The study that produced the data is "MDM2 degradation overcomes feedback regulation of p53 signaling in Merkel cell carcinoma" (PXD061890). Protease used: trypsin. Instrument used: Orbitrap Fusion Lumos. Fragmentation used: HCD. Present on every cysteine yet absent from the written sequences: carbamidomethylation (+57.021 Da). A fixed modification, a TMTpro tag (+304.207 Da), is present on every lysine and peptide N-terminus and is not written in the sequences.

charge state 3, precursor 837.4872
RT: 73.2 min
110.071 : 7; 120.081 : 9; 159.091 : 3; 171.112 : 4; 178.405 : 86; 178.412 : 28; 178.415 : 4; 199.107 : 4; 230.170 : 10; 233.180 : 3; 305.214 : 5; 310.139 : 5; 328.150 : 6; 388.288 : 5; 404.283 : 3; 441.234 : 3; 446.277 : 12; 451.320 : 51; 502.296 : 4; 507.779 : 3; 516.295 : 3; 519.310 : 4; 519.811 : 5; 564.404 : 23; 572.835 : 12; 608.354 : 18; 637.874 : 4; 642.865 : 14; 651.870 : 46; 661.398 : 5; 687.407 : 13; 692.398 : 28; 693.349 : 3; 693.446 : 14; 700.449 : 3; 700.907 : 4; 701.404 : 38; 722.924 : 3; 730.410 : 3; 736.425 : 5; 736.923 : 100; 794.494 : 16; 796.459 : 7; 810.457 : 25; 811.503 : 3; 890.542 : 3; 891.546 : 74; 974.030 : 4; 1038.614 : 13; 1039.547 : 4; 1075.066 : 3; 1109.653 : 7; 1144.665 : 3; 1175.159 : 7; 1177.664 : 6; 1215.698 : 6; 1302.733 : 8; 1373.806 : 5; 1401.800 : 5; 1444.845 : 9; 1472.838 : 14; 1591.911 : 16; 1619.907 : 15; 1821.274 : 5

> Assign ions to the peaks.
imm(F) 120.08; internal VA 171.11; internal PT 199.11; intact tag 305.21; internal PTE-H2O 310.14; internal PTE 328.15; b1 404.28; internal PTEI 441.23; y5++ 446.28; y1 451.32; b6-NH3++ 507.78; b6++ 516.30; b2 519.31; y6++ 519.81; y2 564.40; b7++ 572.84; b8++ 608.35; b9-H2O++ 642.87; b9++ 651.87; b10-H2O++ 692.40; y3 693.45; b10++ 701.40; b11++ 736.92; y4 794.49; b12++ 810.46; y5 891.55; b15++ 974.03; y6 1038.61; y7 1109.65; b7 1144.67; b8 1215.70; b9 1302.73; a10 1373.81; b10 1401.80; a11 1444.85; b11 1472.84; a12 1591.91; b12 1619.91

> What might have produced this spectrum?
VDRENILASVAFPTEIK
ID confidence: 99%
Other contenders: none

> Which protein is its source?
UPF0415 protein C7orf25 (C7orf25, Q9BPX7), residues 225 to 241.

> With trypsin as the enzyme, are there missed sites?
1 left uncut: after R3.